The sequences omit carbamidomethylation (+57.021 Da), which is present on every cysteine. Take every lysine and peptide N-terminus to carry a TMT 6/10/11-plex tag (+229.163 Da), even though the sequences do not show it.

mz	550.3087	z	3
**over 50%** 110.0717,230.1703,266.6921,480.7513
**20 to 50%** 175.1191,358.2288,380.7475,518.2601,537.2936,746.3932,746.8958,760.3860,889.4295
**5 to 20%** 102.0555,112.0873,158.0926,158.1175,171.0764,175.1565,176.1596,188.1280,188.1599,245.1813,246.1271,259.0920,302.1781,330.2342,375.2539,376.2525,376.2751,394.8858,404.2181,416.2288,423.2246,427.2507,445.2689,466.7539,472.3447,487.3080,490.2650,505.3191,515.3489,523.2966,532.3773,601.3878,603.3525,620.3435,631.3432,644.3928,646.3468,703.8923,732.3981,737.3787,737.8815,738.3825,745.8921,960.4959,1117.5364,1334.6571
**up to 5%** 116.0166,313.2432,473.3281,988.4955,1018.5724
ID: QCIEEVEKR [confident, 99%]
Molecular formula: C64[13C]8H123N17[15N]2O22S | Share of listed intensity explained: 51% | Cleavages seen: 8 of 8 | Source protein: Active breakpoint cluster region-related protein (Abr, Q5SSL4) | Residues whose order the peaks leave open: none
Assignments:
  102.0555 Imm-E
  112.0873 Imm-R-17
  158.0926 y1-17
  175.1191 y1
  230.1703 whole tag
  266.6921 y2^2+
  330.2342 a1
  358.2288 b1
  380.7475 y4^2+
  445.2689 y5^2+
  490.2650 a2
  515.3489 y2-17
  518.2601 b2
  532.3773 y2
  603.3525 a3
  631.3432 b3
  644.3928 y3-17
  646.3468 y8^2+
  760.3860 b4
  889.4295 b5
  960.4959 a6
  988.4955 b6
  1018.5724 y6
  1117.5364 b7

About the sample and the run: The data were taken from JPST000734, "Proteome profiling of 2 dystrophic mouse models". Sample origin: Mus musculus. Experimental condition: strain: C57BL/6 background; material: tibialis anterior muscle; health: mixed: healthy and Duchenne muscular dystrophy models; multiplexed genotypes: wild type, mdx, mdx52 (3 mice each); fraction: IEF fraction 72. Digestion of the proteins employed trypsin. Acquisition: HCD on Q Exactive.